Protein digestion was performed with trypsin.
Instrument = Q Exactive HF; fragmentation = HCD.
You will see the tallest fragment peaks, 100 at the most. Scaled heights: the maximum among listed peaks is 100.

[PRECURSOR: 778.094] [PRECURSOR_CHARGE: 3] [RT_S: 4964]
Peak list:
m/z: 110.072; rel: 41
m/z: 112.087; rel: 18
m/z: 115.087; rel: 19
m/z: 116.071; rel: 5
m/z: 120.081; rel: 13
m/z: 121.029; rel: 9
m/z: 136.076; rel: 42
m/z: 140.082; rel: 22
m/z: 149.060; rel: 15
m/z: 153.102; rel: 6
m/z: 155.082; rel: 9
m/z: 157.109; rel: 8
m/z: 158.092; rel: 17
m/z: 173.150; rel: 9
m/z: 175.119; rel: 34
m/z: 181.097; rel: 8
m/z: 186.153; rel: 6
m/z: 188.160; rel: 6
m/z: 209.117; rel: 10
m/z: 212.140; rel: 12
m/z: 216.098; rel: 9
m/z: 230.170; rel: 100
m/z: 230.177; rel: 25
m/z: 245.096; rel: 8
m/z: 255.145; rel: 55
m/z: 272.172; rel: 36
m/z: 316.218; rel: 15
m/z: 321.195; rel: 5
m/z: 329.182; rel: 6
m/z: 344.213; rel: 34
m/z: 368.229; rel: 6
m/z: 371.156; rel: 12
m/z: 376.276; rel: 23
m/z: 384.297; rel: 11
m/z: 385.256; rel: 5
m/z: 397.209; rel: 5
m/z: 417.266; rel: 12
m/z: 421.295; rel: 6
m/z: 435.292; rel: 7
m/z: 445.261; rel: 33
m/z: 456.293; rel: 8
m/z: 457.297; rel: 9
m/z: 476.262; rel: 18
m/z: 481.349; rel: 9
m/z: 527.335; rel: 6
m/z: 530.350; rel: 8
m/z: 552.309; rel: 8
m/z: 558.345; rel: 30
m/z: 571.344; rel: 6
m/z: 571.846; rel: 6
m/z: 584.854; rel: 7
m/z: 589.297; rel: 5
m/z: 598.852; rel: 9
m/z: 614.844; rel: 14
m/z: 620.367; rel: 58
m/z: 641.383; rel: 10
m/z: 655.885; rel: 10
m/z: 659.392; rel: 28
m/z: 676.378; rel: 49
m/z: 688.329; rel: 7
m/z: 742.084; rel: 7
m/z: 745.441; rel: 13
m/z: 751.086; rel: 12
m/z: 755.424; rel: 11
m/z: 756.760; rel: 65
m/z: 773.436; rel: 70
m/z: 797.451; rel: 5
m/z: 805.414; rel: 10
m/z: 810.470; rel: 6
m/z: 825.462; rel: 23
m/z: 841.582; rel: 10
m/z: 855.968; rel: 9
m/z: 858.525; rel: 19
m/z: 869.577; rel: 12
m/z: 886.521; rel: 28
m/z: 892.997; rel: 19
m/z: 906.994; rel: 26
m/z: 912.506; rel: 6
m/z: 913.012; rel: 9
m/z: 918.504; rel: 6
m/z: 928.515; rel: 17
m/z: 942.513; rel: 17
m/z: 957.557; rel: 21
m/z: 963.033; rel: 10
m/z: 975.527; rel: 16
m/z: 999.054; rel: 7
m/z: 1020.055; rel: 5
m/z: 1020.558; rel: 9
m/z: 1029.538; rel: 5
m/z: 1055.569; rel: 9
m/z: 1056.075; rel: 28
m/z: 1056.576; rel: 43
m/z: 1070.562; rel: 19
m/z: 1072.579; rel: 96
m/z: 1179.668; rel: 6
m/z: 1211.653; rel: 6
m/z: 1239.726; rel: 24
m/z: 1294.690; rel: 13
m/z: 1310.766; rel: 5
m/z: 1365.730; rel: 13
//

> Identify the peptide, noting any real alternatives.
(+229.16)-NTLTNIAM(+15.99)RPGLEGYALPR
How sure: 0.99
Other possibilities: none close

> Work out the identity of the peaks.
175.12: y1
272.17: y2
385.26: y3
456.29: y4
676.38: y6
805.41: y7
918.50: y8
975.53: y9
1072.58: y10
614.84: y11++
344.21: b1
445.26: b2
558.35: b3
659.39: b4
773.44: b5
886.52: b6
957.56: b7
157.11: y1-H2O
158.09: y1-NH3
255.15: y2-NH3
368.23: y3-NH3
1211.65: y11-NH3
641.38: b4-H2O
755.42: b5-H2O
316.22: a1
417.27: a2
530.35: a3
745.44: a5
858.53: a6
756.76: precursor-CH4SO+++
155.08: int PG
216.10: int TN
329.18: int LTN
397.21: int PGLE
112.09: immonium R-NH3
136.08: immonium Y
230.17: tag ion

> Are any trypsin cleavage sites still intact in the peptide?
No site was missed.

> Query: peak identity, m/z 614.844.
The annotation at m/z 614.844 is y11++, which stands for the last 11 residues (RPGLEGYALPR), charge 2+.

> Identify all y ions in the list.
y1, y2, y3, y4, y6, y7, y8, y9, y10 and y11.

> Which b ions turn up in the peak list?
b1, b2, b3, b4, b5, b6 and b7.